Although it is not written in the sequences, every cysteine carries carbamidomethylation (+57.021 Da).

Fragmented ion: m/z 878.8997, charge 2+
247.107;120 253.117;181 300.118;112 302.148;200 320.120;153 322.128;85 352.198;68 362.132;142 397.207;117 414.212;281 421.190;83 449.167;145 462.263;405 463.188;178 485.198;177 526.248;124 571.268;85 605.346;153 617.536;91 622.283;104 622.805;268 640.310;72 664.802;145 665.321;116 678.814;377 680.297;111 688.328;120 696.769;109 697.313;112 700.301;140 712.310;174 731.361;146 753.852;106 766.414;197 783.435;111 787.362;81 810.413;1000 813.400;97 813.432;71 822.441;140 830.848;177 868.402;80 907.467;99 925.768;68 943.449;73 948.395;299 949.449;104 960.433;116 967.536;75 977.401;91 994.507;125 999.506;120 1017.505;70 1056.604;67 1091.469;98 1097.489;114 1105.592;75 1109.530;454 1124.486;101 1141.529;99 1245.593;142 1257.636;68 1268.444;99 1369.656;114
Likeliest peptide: YLHPEGLPSDYTMSF (99%)
Mods: none; Calculated monoisotopic mass: 1755.7814 Da; Precursor mass error: +1.9 ppm; Bonds covered: 8 of 14; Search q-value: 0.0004; Protein: Collagen alpha-1(XIV) chain (Col14a1, Q80X19); Protein positions: 1277-1291; Peptide ends: one end was not made by the enzyme
What each peak is: 253.117 = y2, 300.118 = internal PSD, 397.207 = internal PEGL, 414.212 = b3, 485.198 = y4, 640.310 = b5, 787.362 = b14-H2O^2+, 810.413 = b7, 907.467 = b8, 994.507 = b9, 1109.530 = b10

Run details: The origin of the sample is Mus musculus. Conditions of this sample: material: sperm from caudal epididymis; time: 8 weeks old; multiplexed genotypes: Tmem232 knockout and wild type. The proteins were cleaved with trypsin. Instrument = timsTOF Pro. Fragment peaks have been charge-reduced to 1+ wherever their charge could be determined.